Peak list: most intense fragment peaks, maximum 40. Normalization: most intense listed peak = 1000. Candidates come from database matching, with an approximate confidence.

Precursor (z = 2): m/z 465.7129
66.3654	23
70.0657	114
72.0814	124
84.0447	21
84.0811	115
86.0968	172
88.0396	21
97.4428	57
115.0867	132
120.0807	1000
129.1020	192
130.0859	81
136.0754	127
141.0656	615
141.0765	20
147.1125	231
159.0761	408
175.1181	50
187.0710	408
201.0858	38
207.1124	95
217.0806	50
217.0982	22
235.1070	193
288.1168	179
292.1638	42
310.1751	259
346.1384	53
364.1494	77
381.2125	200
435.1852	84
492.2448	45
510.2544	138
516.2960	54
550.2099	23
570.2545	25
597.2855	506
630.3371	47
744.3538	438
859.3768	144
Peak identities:
120.0807  imm(F)
597.2855  y5
744.3538  y6
187.0710  b2
159.0761  a2
310.1751  y2
147.1125  y1
381.2125  y3
235.1070  internal FS
129.1020  y1-H2O
288.1168  internal SEA
859.3768  y7
510.2544  y4
136.0754  imm(Y)
84.0811  imm(K-NH3)
207.1124  internal FS-CO
435.1852  internal FSEA
130.0859  y1-NH3
364.1494  internal FSE
346.1384  internal FSE-H2O
217.0806  internal SE
492.2448  y4-H2O
292.1638  y2-H2O
201.0858  internal EA
550.2099  b5
217.0982  internal FS-H2O
84.0447  imm(E-H2O)
88.0396  imm(D)
Sequences that fit:
1. ADFSEAYK (secure, 99%)
Elemental formula: C42H59N9O15
Calculated monoisotopic mass: 929.4131 Da
Backbone bonds with an ion: 7 of 7
Observed mass: 929.411 Da

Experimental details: Taxon: Mus musculus. Digested with trypsin. For these measurements the instrument was Q Exactive Plus and fragmentation was done by HCD.